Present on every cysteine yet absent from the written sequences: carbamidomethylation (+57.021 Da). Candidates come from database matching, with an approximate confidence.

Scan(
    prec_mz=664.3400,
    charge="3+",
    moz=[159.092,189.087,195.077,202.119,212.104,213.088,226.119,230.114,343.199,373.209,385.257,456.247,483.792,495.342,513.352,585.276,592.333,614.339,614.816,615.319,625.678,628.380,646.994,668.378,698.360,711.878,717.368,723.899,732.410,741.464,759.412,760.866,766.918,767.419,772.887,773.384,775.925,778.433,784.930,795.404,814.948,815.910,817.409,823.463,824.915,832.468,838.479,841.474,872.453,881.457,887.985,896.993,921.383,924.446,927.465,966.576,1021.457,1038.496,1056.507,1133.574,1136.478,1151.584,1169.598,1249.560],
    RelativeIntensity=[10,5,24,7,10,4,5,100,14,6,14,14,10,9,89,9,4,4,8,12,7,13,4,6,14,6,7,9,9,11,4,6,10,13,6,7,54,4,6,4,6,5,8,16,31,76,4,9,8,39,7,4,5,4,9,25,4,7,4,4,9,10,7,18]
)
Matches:
1. TQLSQGRSS[Phospho]PQLDPLRK - 80%
2. TQLSQGRS[Phospho]SPQLDPLRK - 20%
The site of the modification is ambiguous.
Neutral mass: 1989.998 Da
Fragment annotation (top candidate):
| m/z | ion |
|---|---|
| 202.119 | a2 |
| 212.104 | b2-H2O |
| 213.088 | b2-NH3 |
| 226.119 | int(PQ) |
| 230.114 | b2 |
| 343.199 | b3 |
| 483.792 | y8++ |
| 495.342 | y4-H2O |
| 513.352 | y4 |
| 628.380 | y5 |
| 668.378 | y12-H3PO4++ |
| 717.368 | y12++ |
| 732.410 | y13-H3PO4++ |
| 741.464 | y6 |
| 772.887 | y13-NH3++ |
| 773.384 | y13-NH3++ iso1 |
| 775.925 | y14-H3PO4++ |
| 815.910 | y14-H2O++ |
| 824.915 | y14++ |
| 832.468 | y15-H3PO4++ |
| 872.453 | y15-H2O++ |
| 881.457 | y15++ |
| 927.465 | b9-H3PO4 |
| 966.576 | y8 |
| 1133.574 | y9 |

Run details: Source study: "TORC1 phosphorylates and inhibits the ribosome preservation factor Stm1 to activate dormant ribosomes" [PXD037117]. Species listed for the study: Saccharomyces cerevisiae and Homo sapiens. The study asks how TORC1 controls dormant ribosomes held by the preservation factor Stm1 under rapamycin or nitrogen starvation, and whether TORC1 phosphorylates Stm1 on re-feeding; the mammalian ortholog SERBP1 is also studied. Data were collected on Orbitrap Fusion Lumos.